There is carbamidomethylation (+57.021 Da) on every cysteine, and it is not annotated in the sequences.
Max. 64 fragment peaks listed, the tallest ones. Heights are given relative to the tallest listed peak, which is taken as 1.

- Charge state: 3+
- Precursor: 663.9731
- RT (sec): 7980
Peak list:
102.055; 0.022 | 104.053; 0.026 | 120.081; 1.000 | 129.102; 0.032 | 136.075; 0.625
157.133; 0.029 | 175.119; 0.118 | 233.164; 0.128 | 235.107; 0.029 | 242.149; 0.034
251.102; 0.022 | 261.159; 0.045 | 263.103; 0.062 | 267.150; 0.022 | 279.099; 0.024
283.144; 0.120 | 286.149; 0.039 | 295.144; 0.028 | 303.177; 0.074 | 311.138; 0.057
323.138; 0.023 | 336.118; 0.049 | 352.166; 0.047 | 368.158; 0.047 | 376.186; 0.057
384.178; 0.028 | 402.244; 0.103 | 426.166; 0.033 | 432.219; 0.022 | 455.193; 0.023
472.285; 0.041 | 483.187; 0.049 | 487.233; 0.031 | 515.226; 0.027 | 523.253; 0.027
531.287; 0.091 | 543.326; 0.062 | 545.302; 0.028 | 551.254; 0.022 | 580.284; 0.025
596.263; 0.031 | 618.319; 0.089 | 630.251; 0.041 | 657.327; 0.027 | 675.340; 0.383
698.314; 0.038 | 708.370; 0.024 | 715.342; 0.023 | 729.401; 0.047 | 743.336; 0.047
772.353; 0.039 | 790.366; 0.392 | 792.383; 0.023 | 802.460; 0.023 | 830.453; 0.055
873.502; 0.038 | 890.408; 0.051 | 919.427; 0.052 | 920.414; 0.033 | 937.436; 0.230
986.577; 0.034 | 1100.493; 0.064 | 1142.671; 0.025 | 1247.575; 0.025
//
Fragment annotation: 120.081 = Imm-F, 136.075 = Imm-Y, 790.366 = y7, 675.340 = y6, 937.436 = y8, 233.164 = a2, 283.144 = FY-CO internal, 175.119 = y1, 402.244 = y3, 531.287 = y4, 618.319 = y5, 303.177 = y2, 1100.493 = y9, 263.103 = FD internal, 311.138 = FY internal, 376.186 = b3, 919.427 = y8-H2O, 890.408 = b7, 336.118 = DYG internal, 483.187 = DYGF internal, 743.336 = b6, 352.166 = GFF internal, 368.158 = YGF internal, 261.159 = b2, 772.353 = y7-H2O, 286.149 = y2-NH3, 920.414 = y8-NH3, 426.166 = YFD internal, 235.107 = FD-CO internal, 295.144 = FF internal, 657.327 = y6-H2O, 515.226 = YGFF internal, 1247.575 = y10, 279.099 = DY internal, 715.342 = a6, 251.102 = DY-CO internal, 267.150 = FF-CO internal, 102.055 = Imm-E
Best match: FLDYGFFYFDGSEVQR
ID confidence: very high
Runners-up: nothing close
Mass error: +1.5 ppm; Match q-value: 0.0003; Source protein: Synaptojanin-1 (Synj1, Q8CHC4); Protein positions: 358-373; Taxon: Mus musculus; Measured neutral mass: 1988.897 Da

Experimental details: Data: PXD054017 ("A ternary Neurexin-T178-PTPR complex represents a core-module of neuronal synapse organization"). Species listed for the study: Mus musculus and Rattus norvegicus. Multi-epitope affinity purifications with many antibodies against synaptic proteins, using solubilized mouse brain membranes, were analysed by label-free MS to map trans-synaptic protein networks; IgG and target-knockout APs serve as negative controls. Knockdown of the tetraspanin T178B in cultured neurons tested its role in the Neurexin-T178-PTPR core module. Sample conditions: material: brain membrane fraction; treatment: none (input membranes); method: Q Exactive HF-X, HCD top25. Digestion: trypsin. The technique used to fragment the peptides was HCD.